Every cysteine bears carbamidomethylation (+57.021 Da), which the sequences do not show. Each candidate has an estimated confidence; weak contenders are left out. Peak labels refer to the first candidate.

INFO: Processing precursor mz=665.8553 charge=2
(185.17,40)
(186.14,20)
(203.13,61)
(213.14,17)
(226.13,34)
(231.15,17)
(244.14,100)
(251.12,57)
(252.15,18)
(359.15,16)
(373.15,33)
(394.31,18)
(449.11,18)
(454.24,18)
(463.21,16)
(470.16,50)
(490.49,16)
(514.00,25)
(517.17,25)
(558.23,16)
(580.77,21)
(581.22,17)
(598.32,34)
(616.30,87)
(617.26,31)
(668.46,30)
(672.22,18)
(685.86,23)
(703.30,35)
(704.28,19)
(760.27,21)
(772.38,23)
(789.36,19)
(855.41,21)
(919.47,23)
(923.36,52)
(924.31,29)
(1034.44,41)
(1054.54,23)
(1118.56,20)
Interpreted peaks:
244.14: y2
185.17: a2
226.13: y2-H2O
772.38: y7
919.47: y8
855.41: b8-H2O
760.27: b7
1118.56: y10
394.31: b4-H2O
213.14: b2
359.15: y3
Peptide matches:
1. IVAQM[+15.9949]NSLVDPK	99%
Modified residues: oxidation on M5
Error: -0.1 ppm
Intensity explained: 28%
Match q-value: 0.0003
Source protein: Polyphosphate kinase (ppk, Q116U7)
Residues: 568-579
Precursor neutral mass: 1329.696 Da

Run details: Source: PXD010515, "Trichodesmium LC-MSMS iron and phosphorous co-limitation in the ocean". Derived from Trichodesmium erythraeum IMS101. Sample conditions: strain: IMS101. The protease used was trypsin. Spectrometer: Orbitrap Fusion. Fragment masses are of low resolution, good to about 0.5 m/z.